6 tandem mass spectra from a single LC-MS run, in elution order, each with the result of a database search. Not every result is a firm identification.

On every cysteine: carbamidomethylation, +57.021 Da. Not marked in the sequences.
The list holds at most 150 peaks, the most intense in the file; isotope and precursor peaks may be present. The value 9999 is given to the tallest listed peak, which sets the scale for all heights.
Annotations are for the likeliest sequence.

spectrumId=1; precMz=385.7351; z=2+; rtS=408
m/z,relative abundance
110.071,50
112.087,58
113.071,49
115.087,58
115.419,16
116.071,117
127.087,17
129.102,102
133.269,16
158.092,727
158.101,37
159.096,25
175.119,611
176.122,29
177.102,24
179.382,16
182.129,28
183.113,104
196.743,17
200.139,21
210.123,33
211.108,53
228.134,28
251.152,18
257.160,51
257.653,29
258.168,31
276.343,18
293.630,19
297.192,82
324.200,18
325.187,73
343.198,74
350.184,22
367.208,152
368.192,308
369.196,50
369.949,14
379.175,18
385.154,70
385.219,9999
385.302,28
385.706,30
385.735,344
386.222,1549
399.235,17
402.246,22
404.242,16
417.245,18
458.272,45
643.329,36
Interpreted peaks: no assignments
Proposed sequence: unassigned

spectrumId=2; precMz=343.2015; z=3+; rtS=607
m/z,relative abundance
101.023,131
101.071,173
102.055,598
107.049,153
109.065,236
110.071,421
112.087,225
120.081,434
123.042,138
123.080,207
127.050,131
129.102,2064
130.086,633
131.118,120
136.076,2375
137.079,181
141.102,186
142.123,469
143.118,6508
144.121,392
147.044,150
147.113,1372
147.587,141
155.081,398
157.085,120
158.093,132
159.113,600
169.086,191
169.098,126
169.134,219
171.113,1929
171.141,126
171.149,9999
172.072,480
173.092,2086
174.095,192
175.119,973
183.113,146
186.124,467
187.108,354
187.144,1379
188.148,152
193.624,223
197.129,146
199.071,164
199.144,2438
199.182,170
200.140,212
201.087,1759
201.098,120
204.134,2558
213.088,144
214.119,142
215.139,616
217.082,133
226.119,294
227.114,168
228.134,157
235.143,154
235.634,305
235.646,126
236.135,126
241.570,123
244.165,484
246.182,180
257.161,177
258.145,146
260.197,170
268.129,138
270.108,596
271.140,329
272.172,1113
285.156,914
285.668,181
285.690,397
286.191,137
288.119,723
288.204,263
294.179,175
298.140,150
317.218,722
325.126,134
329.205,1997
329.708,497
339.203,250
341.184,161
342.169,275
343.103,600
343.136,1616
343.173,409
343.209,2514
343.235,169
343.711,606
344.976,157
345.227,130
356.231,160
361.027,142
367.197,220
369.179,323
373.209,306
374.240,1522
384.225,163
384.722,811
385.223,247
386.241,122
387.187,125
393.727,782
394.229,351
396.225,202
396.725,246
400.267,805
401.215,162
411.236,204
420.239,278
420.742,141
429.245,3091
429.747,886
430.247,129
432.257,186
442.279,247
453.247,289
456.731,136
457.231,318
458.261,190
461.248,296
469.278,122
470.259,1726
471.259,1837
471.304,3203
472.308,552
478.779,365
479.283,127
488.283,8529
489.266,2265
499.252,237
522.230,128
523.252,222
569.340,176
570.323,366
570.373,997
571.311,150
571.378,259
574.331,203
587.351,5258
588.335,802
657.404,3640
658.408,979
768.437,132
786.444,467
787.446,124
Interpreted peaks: 175.119 y1 +R | 587.351 y5 | 294.179 y5(2+) | 786.444 y8 +AAG | 393.727 y8(2+) | 429.245 y9(2+) +A | 478.779 y10(2+) +V | 171.113 b2 +AV | 384.225 b5 +AAA | 158.093 y1-NH3 | 257.161 y2-NH3 | 569.340 y5-H2O | 570.323 y5-NH3 | 285.668 y5-NH3(2+) | 768.437 y8-H2O | 384.722 y8-H2O(2+) | 420.239 y9-H2O(2+) | 143.118 a2 | 356.231 a5 | 214.119 internal AAA | 271.140 internal AAAG | 102.055 Imm-E | 112.087 Imm-R-NH3 | 144.121 a2 M+1 | 385.223 y8-H2O(2+) M+1 | 394.229 y8(2+) M+1 | 420.742 y9-H2O(2+) M+1 | 429.747 y9(2+) M+1 | 430.247 y9(2+) M+2 | 479.283 y10(2+) M+1 | 787.446 y8 M+1
Proposed sequence: AVAAAGAELVR
Posterior probability: 55%
Could also be: none of these (45%)

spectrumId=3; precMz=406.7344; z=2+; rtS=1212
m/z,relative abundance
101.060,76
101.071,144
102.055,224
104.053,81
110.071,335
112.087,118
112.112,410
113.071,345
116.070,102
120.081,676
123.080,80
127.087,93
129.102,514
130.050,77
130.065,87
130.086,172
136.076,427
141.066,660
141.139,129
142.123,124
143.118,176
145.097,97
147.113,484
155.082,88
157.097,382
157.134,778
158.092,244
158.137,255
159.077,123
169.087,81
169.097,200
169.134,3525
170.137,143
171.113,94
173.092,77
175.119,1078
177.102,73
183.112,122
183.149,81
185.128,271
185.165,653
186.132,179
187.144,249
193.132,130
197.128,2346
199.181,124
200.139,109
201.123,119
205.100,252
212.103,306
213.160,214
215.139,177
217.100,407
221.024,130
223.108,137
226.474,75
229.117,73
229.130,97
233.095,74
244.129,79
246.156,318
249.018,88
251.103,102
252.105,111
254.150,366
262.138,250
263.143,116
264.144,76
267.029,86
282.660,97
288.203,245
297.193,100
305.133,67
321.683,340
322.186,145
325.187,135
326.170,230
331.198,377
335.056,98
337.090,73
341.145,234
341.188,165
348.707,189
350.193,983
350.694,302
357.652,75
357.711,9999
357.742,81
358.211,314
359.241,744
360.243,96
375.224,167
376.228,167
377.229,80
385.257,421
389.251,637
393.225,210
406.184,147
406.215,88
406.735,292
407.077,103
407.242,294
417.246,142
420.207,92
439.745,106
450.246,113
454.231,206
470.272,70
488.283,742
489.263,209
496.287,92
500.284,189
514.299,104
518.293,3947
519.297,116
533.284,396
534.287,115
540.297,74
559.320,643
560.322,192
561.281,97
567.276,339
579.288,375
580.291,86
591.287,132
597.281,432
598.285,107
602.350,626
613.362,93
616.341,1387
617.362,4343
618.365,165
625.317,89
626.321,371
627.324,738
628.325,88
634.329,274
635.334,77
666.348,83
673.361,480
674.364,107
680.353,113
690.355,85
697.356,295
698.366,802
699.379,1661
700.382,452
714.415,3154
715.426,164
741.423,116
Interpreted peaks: 175.119 y1 +R | 246.156 y2 +A | 359.241 y3 +L | 488.283 y4 +E | 321.683 y6(2+) +PG | 699.379 y7 +G | 350.193 y7(2+) | 171.113 b2 +LG | 325.187 b4 +PG | 454.231 b5 +E | 158.092 y1-NH3 | 229.130 y2-NH3 | 470.272 y4-H2O | 341.188 y7-H2O(2+) | 143.118 a2 | 297.193 a4 | 406.735 precursor(2+) | 102.055 Imm-E | 112.087 Imm-R-NH3 | 322.186 y6(2+) M+1 | 350.694 y7(2+) M+1 | 360.243 y3 M+1 | 700.382 y7 M+1
Proposed sequence: LGPGELAR
Posterior probability: 80%
Could also be: none of these (20%)
Likely also present: VPVETLR [z=2] - 197.128 b2 | 288.203 y2 | 389.251 y3 | 518.293 y4 | 617.362 y5 | 714.415 y6

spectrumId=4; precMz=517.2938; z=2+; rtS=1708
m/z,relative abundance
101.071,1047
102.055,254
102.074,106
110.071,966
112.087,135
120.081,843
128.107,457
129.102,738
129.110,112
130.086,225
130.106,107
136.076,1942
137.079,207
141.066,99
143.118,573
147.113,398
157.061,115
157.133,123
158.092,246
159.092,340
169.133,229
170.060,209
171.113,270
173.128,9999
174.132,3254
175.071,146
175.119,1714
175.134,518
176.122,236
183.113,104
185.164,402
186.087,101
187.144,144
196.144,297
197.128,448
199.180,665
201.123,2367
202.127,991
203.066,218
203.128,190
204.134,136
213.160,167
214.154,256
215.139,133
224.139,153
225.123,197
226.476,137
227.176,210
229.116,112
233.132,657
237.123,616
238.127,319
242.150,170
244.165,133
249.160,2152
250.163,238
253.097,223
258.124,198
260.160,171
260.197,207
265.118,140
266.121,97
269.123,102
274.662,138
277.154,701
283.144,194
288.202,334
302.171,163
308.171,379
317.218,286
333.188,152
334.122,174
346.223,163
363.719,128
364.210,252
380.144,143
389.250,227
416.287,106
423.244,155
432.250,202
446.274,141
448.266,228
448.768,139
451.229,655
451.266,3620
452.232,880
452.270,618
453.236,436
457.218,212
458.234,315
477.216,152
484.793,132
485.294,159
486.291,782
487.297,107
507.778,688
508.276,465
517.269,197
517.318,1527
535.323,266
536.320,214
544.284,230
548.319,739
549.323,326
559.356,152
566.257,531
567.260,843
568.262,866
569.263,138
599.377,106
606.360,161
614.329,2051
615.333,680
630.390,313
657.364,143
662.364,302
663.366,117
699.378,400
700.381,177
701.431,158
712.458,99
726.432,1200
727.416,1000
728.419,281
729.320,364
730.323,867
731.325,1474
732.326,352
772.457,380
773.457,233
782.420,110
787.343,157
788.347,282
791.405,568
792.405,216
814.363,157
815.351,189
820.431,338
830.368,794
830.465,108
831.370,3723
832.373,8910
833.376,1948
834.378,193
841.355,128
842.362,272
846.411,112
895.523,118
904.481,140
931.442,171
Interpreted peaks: no assignments
Proposed sequence: unknown
Several fragments fit a peptide of similar m/z: TVTYDFER [z=2] - 175.119 y1 | 201.123 b2 | 302.171 b3 | 451.229 y3 | 566.257 y4 | 729.320 y5 | 830.368 y6

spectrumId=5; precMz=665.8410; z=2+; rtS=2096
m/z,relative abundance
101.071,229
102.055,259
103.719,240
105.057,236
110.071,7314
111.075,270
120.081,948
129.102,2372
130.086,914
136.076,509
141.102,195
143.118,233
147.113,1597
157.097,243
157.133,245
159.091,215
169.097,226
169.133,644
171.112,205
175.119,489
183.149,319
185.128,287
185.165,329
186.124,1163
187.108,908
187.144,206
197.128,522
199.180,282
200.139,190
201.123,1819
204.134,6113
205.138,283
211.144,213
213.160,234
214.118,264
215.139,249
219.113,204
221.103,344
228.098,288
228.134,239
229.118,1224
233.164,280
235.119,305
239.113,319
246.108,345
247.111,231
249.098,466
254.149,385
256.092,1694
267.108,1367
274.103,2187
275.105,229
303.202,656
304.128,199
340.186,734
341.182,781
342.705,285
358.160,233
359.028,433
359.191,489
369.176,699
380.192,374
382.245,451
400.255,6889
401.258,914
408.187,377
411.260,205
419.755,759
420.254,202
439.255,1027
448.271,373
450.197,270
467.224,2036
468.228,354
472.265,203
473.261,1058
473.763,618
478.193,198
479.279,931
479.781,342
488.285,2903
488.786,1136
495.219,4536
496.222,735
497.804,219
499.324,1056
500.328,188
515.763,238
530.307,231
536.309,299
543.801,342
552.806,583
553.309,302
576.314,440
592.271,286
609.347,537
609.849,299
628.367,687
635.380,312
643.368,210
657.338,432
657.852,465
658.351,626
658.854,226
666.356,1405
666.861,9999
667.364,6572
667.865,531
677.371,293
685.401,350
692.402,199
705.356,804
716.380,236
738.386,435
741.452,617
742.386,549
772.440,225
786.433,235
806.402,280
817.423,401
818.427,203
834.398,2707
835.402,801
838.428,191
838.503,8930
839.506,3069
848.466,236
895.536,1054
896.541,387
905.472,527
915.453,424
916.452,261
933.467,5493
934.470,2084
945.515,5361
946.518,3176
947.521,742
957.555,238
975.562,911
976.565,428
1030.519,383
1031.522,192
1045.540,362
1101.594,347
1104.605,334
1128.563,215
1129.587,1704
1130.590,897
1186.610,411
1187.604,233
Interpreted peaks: no assignments
Proposed sequence: none found

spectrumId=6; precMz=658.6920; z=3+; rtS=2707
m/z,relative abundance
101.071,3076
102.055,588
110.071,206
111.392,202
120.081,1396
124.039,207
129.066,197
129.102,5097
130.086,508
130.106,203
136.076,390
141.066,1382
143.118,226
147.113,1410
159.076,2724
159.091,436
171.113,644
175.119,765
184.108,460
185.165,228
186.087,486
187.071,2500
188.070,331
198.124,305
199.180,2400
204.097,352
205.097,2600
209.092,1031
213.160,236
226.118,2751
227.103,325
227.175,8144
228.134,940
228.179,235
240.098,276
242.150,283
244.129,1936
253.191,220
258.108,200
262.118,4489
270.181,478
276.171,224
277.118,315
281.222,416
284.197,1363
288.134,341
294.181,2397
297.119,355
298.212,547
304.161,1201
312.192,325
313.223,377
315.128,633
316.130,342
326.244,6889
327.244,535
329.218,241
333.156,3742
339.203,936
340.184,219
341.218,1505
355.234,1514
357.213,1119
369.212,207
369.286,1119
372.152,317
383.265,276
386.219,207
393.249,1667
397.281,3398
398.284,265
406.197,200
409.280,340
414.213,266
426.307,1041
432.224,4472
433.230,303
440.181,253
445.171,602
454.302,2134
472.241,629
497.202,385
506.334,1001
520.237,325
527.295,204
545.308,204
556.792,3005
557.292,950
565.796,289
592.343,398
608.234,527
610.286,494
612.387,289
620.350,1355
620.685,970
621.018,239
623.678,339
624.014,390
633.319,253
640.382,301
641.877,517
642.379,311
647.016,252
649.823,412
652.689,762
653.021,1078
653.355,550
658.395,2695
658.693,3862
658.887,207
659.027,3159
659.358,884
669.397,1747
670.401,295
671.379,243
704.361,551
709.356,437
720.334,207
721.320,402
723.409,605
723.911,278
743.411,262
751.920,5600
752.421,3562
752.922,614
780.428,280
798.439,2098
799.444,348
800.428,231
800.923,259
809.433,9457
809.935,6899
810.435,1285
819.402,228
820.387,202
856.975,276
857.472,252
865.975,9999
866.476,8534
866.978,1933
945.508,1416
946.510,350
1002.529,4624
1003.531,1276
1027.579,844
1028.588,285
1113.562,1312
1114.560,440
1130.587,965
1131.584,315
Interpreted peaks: no assignments
Proposed sequence: unidentified

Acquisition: The peptides result from digestion with trypsin. The instrument in this experiment was Orbitrap Exploris 480; ions were fragmented by HCD.